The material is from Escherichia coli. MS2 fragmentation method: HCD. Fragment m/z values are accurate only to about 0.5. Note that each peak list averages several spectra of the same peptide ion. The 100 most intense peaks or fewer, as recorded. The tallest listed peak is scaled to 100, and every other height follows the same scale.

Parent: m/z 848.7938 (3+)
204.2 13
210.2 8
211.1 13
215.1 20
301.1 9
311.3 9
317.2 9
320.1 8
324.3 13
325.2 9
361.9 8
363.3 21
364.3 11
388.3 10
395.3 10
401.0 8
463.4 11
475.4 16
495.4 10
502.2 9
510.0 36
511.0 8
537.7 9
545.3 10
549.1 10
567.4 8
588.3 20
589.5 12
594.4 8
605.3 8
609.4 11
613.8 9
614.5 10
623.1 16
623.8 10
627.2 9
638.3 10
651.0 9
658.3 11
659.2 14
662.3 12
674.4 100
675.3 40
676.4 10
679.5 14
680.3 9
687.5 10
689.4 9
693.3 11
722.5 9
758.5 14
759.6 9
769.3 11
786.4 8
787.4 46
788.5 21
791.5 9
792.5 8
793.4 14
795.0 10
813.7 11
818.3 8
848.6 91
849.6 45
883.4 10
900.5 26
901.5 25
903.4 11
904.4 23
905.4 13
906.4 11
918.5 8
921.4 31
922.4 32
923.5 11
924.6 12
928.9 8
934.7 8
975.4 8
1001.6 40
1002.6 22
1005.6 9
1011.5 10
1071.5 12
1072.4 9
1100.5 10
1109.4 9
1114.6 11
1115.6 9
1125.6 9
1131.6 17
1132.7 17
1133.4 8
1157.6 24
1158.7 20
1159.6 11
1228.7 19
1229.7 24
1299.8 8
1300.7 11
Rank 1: QHN[+0.9840]DAILEPLIAAGVTLLPNTSGAK (90%) or QHNDAILEPLIAAGVTLLPN[+0.9840]TSGAK (5%)
PTMs: deamidation on N3
Elemental formula: C112H186N30O37
Explained intensity: 34%
Bonds covered: 13 of 24
Protein: Thiazole synthase (thiG, P30139)
Position in protein: 49-73
Species: Escherichia coli
Order taken from the database: Q1-L7, P19-N20, T21-K25
Assignments, taking the likeliest candidate: y5 (463.4) | b9(2+) (510.0) | b6-18 (662.3) | y7 (674.4) | y7 isotope (675.3) | y8 (787.4) | y8 isotope (788.5) | b7 (793.4) | y9-17 (883.4) | y9 (900.5) | b8 (922.4) | b8 isotope (923.5) | y10 (1001.6) | y10 isotope (1002.6) | y11 (1100.5) | b10 (1132.7) | y12 (1157.6) | y12 isotope (1158.7) | y13 (1228.7) | y14 (1299.8)